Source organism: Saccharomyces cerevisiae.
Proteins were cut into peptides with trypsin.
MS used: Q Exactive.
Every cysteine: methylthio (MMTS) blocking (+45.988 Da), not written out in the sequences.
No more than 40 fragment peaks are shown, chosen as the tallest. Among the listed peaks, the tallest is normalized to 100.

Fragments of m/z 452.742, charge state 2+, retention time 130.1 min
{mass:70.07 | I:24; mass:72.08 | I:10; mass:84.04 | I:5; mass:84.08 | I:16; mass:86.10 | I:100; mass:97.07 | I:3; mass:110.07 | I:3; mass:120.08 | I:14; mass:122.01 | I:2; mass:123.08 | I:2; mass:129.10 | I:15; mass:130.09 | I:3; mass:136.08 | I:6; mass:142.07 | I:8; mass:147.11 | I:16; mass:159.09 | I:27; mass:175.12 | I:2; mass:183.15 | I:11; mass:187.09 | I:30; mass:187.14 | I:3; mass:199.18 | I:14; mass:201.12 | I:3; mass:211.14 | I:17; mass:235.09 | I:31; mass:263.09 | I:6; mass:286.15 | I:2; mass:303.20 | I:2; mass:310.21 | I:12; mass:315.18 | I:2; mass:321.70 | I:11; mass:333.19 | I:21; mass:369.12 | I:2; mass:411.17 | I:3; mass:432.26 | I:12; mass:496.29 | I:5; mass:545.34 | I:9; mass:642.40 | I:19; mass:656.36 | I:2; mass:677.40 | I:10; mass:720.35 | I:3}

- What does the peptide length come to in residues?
  Length: 7 residues.

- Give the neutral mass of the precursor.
  903.469 Da, obtained as 2 × (m/z − 1.00728).

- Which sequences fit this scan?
  LCPLVWK
Certainty: 99%

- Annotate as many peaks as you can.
  86.10 (imm. L/I) | 235.09 (a2) | 159.09 (imm. W) | 70.07 (imm. P) | 333.19 (y2) | 642.40 (y5) | 211.14 (int. PL) | 147.11 (y1) | 84.08 (imm. K-NH3) | 129.10 (y1-H2O) | 310.21 (int. PLV) | 432.26 (y3) | 321.70 (y5++) | 183.15 (int. PL-CO) | 72.08 (imm. V) | 545.34 (y4) | 263.09 (b2) | 496.29 (int. PLVW) | 130.09 (y1-NH3) | 286.15 (int. VW) | 315.18 (y2-H2O)

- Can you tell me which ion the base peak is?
  That peak, m/z 86.10, is imm. L/I: the immonium ion of leucine or isoleucine.

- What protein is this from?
  m7GpppN-mRNA hydrolase (DCP2, P53550), residues 78 to 84.

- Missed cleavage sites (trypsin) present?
  None were missed.